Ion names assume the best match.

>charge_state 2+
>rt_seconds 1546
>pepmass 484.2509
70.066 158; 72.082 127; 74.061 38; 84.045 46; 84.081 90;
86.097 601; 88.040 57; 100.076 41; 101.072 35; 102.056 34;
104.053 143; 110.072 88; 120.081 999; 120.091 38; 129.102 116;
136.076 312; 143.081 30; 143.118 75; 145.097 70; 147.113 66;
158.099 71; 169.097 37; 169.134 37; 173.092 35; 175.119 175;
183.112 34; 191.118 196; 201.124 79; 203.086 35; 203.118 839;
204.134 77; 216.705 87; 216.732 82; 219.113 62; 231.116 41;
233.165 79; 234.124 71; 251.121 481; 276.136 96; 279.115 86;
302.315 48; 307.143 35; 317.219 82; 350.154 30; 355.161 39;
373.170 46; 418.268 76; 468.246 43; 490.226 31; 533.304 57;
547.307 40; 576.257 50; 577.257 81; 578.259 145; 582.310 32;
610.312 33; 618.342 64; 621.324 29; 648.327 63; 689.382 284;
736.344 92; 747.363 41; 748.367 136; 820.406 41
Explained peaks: 74.061 immonium T | 84.045 immonium E-18 | 84.081 immonium K-17 | 86.097 immonium L/I | 102.056 immonium E | 104.053 immonium M | 120.081 immonium F | 129.102 y1-18 | 143.081 internal AA | 147.113 y1 | 201.124 y4-17^2 | 203.086 internal MA | 204.134 y2 | 251.121 a2 | 279.115 b2 | 317.219 y3 | 350.154 b3 | 373.170 internal AAET | 418.268 y4 | 547.307 y5 | 618.342 y6 | 689.382 y7
Interpretation: FMAAETLGK (99%)
Elemental formula: C43H70N10O13S
Precursor error: +2.9 ppm
Share of listed intensity explained: 47%
Backbone bonds with an ion: 7 of 8
Organism: Giardia duodenalis

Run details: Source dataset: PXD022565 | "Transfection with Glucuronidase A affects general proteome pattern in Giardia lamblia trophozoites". The sample comes from Giardia duodenalis assemblage B. enzyme=trypsin. Instrument = Q Exactive HF; fragmentation = HCD.